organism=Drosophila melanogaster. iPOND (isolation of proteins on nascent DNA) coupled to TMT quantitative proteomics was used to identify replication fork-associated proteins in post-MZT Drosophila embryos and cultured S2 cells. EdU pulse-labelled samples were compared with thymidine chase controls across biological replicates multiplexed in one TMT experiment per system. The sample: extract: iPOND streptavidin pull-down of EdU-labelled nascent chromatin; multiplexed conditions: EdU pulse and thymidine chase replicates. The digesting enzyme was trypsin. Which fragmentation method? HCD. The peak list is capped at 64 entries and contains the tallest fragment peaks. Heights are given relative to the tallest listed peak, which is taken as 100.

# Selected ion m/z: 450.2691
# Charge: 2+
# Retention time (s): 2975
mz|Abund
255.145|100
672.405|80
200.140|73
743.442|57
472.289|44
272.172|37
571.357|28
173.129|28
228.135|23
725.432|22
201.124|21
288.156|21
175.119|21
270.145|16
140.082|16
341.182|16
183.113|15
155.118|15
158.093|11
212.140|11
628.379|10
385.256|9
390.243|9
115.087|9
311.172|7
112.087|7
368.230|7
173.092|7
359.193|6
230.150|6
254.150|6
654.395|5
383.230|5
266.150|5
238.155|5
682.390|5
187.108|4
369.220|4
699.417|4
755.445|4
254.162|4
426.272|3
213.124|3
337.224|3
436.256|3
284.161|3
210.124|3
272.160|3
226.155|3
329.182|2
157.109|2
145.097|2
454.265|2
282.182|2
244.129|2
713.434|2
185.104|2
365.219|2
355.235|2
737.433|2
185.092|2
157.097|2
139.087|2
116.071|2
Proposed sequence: TVQVSPIR (0.95)
Error: +0.0 ppm; Explained intensity: 29%; Cleavages seen: 5 of 7; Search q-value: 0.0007; From protein: Intermembrane lipid transfer protein Vps13 (Vps13, A1Z713); Observed mass: 898.524 Da; Residues whose order the peaks leave open: T1-V2, P6-I7
Fragment annotation:
112.087  immonium R-NH3
157.109  y1-H2O
158.093  y1-NH3
173.129  a2
175.119  y1
183.113  b2-H2O
201.124  b2
228.135  y4-NH3++
266.150  int VSP-H2O
284.161  int VSP
311.172  b3-H2O
329.182  b3
368.230  y3-NH3
385.256  y3
472.289  y4
571.357  y5
682.390  y6-NH3
699.417  y6